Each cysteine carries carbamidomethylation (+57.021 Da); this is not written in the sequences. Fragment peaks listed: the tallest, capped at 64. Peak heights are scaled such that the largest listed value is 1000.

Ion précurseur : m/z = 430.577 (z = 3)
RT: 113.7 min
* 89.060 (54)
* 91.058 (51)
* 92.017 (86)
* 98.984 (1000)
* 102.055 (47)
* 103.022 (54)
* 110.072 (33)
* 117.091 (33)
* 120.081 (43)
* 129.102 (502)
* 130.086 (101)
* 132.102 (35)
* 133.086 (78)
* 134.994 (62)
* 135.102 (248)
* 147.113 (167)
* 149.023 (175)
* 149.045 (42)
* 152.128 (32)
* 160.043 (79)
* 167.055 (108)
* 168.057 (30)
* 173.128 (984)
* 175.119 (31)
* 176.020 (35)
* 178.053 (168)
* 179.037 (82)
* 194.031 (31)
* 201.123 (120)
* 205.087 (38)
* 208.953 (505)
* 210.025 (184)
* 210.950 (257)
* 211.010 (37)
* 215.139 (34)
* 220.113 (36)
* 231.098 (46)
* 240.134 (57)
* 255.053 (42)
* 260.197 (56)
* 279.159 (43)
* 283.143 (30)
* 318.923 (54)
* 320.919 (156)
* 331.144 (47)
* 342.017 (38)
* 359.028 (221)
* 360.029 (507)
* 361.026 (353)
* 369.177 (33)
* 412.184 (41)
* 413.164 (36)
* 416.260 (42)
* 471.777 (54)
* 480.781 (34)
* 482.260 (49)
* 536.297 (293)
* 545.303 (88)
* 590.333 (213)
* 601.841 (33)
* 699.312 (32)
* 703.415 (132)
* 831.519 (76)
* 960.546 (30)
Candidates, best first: {"SLEEKIGCLLK": "secure, 99%"}
Chemical formula: C56H100N14O18S; Explained intensity: 36%; Cleavages seen: 8 of 10; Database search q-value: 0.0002; Protein: Lupus La protein (SSB, P05455); Protein positions: 225-235; Precursor neutral mass: 1288.709 Da
Assigned peaks: {"a2": 173.128, "y1-H2O": 129.102, "y9-H2O++": 536.297, "y5": 590.333, "y1": 147.113, "y6": 703.415, "b2": 201.123, "y1-NH3": 130.086, "y9++": 545.303, "y7": 831.519, "y2": 260.197, "y8-H2O++": 471.777, "imm. E": 102.055, "internal-IGC": 331.144, "y7++": 416.260, "y8++": 480.781, "y10++": 601.841, "y8": 960.546}

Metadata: Organisms in this study: Homo sapiens and Mus musculus. The peptides result from digestion with trypsin. Mass spectrometer: Q Exactive.